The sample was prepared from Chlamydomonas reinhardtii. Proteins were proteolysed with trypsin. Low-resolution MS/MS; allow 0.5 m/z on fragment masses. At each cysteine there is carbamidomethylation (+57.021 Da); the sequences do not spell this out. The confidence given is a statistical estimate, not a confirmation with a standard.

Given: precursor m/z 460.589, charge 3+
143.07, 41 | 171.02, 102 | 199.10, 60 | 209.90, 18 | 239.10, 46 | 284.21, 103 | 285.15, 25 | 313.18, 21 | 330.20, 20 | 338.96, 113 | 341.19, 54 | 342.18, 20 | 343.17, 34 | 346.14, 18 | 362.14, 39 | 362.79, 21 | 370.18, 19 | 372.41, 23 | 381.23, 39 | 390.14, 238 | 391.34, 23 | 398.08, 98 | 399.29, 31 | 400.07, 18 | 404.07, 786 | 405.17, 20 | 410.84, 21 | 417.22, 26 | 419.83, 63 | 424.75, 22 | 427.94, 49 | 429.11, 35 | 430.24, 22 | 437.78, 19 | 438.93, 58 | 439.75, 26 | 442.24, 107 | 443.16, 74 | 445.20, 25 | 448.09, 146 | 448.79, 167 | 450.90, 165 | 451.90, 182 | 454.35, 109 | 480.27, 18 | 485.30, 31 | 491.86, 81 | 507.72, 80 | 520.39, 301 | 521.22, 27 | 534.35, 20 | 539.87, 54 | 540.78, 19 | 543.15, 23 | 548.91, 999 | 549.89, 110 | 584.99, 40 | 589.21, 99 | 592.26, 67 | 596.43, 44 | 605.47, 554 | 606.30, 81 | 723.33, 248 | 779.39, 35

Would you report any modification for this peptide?
Nope.

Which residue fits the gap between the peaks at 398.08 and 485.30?
Peak-to-peak difference 87.22; matches serine (S), residue mass 87.03.

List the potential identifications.
GLLGGSGGAGGAPRPR, secure

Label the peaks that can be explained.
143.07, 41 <a2> | 171.02, 102 <b2> | 199.10, 60 <?> | 209.90, 18 <?> | 239.10, 46 <?> | 284.21, 103 <b3> | 285.15, 25 <?> | 313.18, 21 <?> | 330.20, 20 <?> | 338.96, 113 <?> | 341.19, 54 <b4> | 342.18, 20 <?> | 343.17, 34 <?> | 346.14, 18 <?> | 362.14, 39 <?> | 362.79, 21 <?> | 370.18, 19 <?> | 372.41, 23 <?> | 381.23, 39 <?> | 390.14, 238 <?> | 391.34, 23 <?> | 398.08, 98 <b5> | 399.29, 31 <?> | 400.07, 18 <?> | 404.07, 786 <y14(3+)> | 405.17, 20 <?> | 410.84, 21 <?> | 417.22, 26 <?> | 419.83, 63 <?> | 424.75, 22 <?> | 427.94, 49 <?> | 429.11, 35 <?> | 430.24, 22 <?> | 437.78, 19 <?> | 438.93, 58 <?> | 439.75, 26 <?> | 442.24, 107 <?> | 443.16, 74 <?> | 445.20, 25 <?> | 448.09, 146 <y10(2+)> | 448.79, 167 <?> | 450.90, 165 <?> | 451.90, 182 <?> | 454.35, 109 <?> | 480.27, 18 <?> | 485.30, 31 <b6> | 491.86, 81 <y11(2+)> | 507.72, 80 <?> | 520.39, 301 <y12(2+)> | 521.22, 27 <?> | 534.35, 20 <?> | 539.87, 54 <?> | 540.78, 19 <?> | 543.15, 23 <?> | 548.91, 999 <y13(2+)> | 549.89, 110 <?> | 584.99, 40 <?> | 589.21, 99 <?> | 592.26, 67 <?> | 596.43, 44 <?> | 605.47, 554 <y14(2+)> | 606.30, 81 <?> | 723.33, 248 <?> | 779.39, 35 <?>

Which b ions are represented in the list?
b2, b3, b4, b5 and b6.

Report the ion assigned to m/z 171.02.
The peak at m/z 171.02 is the ion b2, which here means the first 2 residues (GL), charge 1+.